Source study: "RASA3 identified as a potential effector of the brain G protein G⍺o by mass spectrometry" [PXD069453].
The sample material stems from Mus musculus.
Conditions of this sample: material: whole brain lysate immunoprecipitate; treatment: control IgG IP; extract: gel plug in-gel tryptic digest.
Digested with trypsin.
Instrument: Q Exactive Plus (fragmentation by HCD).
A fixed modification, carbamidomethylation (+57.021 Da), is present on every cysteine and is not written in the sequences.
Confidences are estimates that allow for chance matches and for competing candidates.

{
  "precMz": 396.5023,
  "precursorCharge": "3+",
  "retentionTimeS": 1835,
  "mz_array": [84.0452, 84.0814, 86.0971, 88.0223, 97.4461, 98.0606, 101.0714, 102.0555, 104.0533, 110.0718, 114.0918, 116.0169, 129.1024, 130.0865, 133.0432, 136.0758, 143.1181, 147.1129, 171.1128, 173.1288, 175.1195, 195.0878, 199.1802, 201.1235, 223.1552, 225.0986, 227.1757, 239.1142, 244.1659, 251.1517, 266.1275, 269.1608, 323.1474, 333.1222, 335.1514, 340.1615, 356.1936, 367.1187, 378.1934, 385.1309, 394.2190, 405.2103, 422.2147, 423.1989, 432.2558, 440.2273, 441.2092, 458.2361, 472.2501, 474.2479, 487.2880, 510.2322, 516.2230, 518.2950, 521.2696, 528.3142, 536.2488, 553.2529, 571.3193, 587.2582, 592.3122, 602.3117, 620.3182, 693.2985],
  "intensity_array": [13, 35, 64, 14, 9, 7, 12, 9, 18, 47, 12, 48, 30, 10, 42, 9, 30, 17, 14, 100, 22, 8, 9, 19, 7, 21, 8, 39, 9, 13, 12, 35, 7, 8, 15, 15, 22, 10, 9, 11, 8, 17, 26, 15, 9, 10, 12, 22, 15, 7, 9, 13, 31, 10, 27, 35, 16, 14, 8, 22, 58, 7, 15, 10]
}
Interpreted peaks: {"L/I immonium": 86.0971, "H immonium": 110.0718, "y1-H2O": 114.0918, "C(cam) immonium": 133.0432, "b2": 239.1142, "y2-H2O": 251.1517, "y2": 269.1608, "int. TCA": 333.1222, "b3": 340.1615, "y3": 356.1936, "int. CSH-H2O": 367.1187, "int. CSH": 385.1309, "b4-H2O": 423.1989, "b4": 441.2092, "y4": 516.2230, "y5": 587.2582}
Candidates, best first:
* THTTCACSHL: secure
Calculated mass: 1186.4859 Da; Precursor error: -0.7 ppm; Bonds covered: 7 of 9; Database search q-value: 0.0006; From protein: Adhesion G protein-coupled receptor L1 (Adgrl1, Q80TR1); Protein positions: 823-832; Precursor neutral mass: 1186.485 Da; Cleavage: one end was not made by the enzyme